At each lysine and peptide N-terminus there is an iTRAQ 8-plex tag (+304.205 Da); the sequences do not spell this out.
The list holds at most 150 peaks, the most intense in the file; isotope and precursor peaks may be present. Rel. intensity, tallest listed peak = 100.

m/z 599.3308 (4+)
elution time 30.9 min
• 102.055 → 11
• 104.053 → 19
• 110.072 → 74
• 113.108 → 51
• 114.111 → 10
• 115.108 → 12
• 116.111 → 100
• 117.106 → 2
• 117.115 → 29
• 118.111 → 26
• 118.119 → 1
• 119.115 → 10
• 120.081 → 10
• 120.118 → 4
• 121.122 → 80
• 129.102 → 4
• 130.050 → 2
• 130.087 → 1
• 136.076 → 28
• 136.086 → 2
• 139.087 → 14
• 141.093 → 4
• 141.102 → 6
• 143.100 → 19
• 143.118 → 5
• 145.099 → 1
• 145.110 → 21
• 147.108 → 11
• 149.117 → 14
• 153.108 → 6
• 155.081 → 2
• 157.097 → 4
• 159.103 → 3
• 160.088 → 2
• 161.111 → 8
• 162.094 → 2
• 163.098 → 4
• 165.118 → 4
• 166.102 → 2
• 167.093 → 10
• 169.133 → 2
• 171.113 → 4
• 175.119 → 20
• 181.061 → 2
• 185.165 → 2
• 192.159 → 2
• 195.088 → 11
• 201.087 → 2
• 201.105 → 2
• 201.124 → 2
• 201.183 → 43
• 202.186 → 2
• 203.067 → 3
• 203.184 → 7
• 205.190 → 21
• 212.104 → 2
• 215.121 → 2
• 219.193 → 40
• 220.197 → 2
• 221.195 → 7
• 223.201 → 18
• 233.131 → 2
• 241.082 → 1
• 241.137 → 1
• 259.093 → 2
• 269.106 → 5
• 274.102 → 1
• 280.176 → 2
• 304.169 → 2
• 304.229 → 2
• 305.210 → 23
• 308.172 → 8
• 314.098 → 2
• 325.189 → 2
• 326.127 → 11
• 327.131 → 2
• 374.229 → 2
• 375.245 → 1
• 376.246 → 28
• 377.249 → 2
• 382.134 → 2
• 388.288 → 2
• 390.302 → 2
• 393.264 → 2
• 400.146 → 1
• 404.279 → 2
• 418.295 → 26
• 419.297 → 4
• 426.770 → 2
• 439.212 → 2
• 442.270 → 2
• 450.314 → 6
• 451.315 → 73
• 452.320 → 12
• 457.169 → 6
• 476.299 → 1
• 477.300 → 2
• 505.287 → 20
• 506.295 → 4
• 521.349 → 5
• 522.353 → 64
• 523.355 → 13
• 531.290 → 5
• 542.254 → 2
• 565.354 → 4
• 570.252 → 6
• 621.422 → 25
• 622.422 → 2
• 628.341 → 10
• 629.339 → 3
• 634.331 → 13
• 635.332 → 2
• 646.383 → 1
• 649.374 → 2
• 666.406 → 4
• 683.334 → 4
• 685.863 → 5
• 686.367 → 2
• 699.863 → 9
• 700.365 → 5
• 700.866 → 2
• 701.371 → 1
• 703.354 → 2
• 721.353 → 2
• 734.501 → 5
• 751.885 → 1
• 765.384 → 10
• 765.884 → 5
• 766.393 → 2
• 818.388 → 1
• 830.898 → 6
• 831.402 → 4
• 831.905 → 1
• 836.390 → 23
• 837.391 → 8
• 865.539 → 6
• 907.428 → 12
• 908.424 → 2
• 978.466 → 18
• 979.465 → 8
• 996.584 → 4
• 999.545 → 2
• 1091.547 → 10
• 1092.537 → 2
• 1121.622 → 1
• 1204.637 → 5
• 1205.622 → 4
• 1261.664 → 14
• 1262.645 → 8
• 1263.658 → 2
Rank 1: AEESDAALLGHMMIVAK
ID confidence: high
Alternatives: none
Modified residues: only the fixed ones; Calculated monoisotopic mass: 2393.2908 Da; Matched intensity: 66%; Observed mass: 2393.294 Da; Stretches of unproven order: none
Annotation:
451.315,y1
522.353,y2
621.422,y3
734.501,y4
865.539,y5
996.584,y6
376.246,b1
505.287,b2
634.331,b3
721.353,b4
836.390,b5
907.428,b6
978.466,b7
1091.547,b8
1204.637,b9
1261.664,b10
699.863,b11 2+
765.384,b12 2+
830.898,b13 2+
703.354,b4-H2O
818.388,b5-H2O
477.300,a2
143.118,int(LG-CO)
167.093,int(GH-CO)
171.113,int(LG)
195.088,int(GH)
203.067,int(SD)
241.082,int(EE-H2O)
259.093,int(EE)
269.106,int(HM)
274.102,int(SDA)
308.172,int(LGH)
326.127,int(GHM)
400.146,int(HMM)
439.212,int(LGHM)
457.169,int(GHMM)
102.055,immonium E
104.053,immonium M
110.072,immonium H
305.210,intact tag
113.108,reporter
114.111,reporter
115.108,reporter
116.111,reporter
117.106,reporter
117.115,reporter
118.111,reporter
118.119,reporter
119.115,reporter
120.118,reporter
121.122,reporter
327.131,int(GHM) 13C
377.249,b1 13C
452.320,y1 13C
506.295,b2 13C
523.355,y2 13C
622.422,y3 13C
635.332,b3 13C
700.365,b11 2+ 13C
700.866,b11 2+ 13C2
701.371,b11 2+ 13C3
765.884,b12 2+ 13C
831.402,b13 2+ 13C
831.905,b13 2+ 13C2
837.391,b5 13C
908.424,b6 13C
979.465,b7 13C

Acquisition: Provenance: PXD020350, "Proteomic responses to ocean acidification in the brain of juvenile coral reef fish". Organism(s): Acanthochromis polyacanthus. Protease used: trypsin. Instrument = Q Exactive HF.